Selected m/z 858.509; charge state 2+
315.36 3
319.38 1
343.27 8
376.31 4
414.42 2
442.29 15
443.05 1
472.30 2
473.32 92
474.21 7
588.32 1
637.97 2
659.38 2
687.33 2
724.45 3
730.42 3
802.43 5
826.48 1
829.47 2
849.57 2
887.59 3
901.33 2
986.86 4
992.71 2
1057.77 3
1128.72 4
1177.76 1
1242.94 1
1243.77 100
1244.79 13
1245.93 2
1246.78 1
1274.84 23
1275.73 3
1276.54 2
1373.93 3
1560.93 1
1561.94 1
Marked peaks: y1+ +K[+229.1629] (376.31); y2+ +P (473.32); y3+ +D (588.32); y4+ +A (659.38); y5+ +A (730.42); y10+ (1274.84); y11+ +V (1373.93); y11++ (687.33); b1+ +[+229.1629]-I (343.27); b2+ +V (442.29); b5+ +PGQ (724.45); b6+ +Y (887.59); b7+ +V (986.86); b8+ +A (1057.77); b9+ +A (1128.72); b10+ +D (1243.77); a1+ (315.36); a2+ (414.42); y2+ iso1 (474.21); b10+ iso1 (1244.79); y10+ iso1 (1275.73)
Possible identities:
  [+229.1629]-IVPGQYVAADPK[+229.1629] [0.99]
PTMs: a TMT 6/10/11-plex tag on the N-terminus and a TMT 6/10/11-plex tag on K12 | Calculated monoisotopic mass: 1715.0024 Da | Cleavages seen: 9 of 11 | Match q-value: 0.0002 | Organism: Paratrimastix pyriformis | Neutral mass: 1715.003 Da | Order not shown by the fragments: P3-Q5

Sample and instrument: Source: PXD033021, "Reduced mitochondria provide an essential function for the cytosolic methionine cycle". Sample origin: Paratrimastix pyriformis. Experimental condition: material: cells; tmt channels: differential centrifugation subcellular fractions (LOPIT). Proteins were cut into peptides with trypsin. Setup: Orbitrap Fusion, CID. Fragments were measured at unit resolution, so match them within 0.5 m/z.